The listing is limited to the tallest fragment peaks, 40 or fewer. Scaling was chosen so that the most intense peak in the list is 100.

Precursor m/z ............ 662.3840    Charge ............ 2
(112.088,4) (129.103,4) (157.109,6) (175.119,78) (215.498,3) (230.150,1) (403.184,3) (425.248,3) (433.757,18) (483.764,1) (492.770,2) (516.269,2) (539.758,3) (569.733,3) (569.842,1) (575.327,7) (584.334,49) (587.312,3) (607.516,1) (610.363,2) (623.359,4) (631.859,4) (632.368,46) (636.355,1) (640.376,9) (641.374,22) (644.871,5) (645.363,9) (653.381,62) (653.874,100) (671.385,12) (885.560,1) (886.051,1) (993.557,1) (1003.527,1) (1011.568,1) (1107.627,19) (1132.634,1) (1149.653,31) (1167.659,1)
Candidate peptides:
#1 TKVEGRPPQRR - 0.95
Mods: none; Elemental formula: C55H98N22O16; Explained intensity: 62%; Cleavages seen: 5 of 10; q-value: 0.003; Protein match: Two-component system response regulator (FRAAL6583, Q0RBI0); Measured neutral mass: 1322.753 Da
Labelled peaks: y1 at 175.119, y5 at 653.381, y7²⁺ at 433.757, b2 at 230.150, b6 at 671.385, b9 at 993.557, b10 at 1149.653, b10²⁺ at 575.327, y1-H2O at 157.109, y5-NH3 at 636.355, y7-NH3²⁺ at 425.248, b10-NH3 at 1132.634, parent-NH3²⁺ at 653.874, immonium R-NH3 at 112.088

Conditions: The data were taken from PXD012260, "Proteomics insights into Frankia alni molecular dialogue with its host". In terms of species, the sample is from Frankia alni ACN14a. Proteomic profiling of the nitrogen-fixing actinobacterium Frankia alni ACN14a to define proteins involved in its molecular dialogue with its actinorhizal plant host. Sample details: strain: ACN14a. Enzyme: trypsin. These spectra were measured on Q Exactive.